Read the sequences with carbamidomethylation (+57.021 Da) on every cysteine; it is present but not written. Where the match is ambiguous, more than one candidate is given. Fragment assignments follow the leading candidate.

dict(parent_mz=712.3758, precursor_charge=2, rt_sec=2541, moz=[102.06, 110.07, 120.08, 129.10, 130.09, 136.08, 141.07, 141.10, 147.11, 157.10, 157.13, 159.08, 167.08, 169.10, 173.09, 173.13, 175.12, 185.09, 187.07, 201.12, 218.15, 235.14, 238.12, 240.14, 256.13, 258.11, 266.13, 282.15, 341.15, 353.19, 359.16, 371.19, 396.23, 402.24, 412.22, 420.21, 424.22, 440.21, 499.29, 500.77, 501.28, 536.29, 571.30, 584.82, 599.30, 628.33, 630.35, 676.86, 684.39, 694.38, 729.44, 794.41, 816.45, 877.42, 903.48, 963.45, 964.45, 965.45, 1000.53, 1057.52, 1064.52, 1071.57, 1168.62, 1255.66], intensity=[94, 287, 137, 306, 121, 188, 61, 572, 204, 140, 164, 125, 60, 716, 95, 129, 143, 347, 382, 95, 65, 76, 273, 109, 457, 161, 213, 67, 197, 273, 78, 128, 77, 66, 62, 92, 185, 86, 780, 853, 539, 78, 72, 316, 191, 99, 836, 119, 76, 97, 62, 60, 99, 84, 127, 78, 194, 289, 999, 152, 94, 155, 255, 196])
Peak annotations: immonium E = 102.06 | y1-H2O = 129.10 | y1-NH3 = 130.09 | a2 = 141.10 | y1 = 147.11 | internal-PS-CO = 157.10 | internal-PS-H2O = 167.08 | b2 = 169.10 | internal-PS = 185.09 | b3-H2O = 238.12 | b3 = 256.13 | internal-PSP = 282.15 | b4 = 353.19 | internal-PSSV = 371.19 | y4 = 420.21 | b5 = 424.22 | internal-PAPSS = 440.21 | y10++ = 500.77 | y11++ = 536.29 | y12++ = 584.82 | y13++ = 628.33 | y6 = 630.35 | y14++ = 676.86 | b9 = 794.41 | y8 = 816.45 | y9 = 903.48 | y10 = 1000.53 | y11 = 1071.57 | y12 = 1168.62 | y13 = 1255.66
Match: APSPAPSSVPLGSEK
Probability: 0.99
PTMs: none
Elemental formula: C62H102N16O22
Matched intensity: 60%
Backbone bonds with an ion: 10 of 14
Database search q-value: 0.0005
Organism: Homo sapiens
Order not shown by the fragments: S8-V9, P10-L11, G12-E14

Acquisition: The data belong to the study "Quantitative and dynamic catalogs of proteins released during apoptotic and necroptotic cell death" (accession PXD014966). Sample species: Homo sapiens. Urea denaturation and sonication, DTT reduction, iodoacetamide alkylation, LysC/trypsin overnight digestion, C18 StageTip cleanup; label-free LC-MS/MS on Orbitrap instruments. The sample: time: 1 h; method: label-free. Protein cleavage by trypsin. Fragmentation was done with HCD.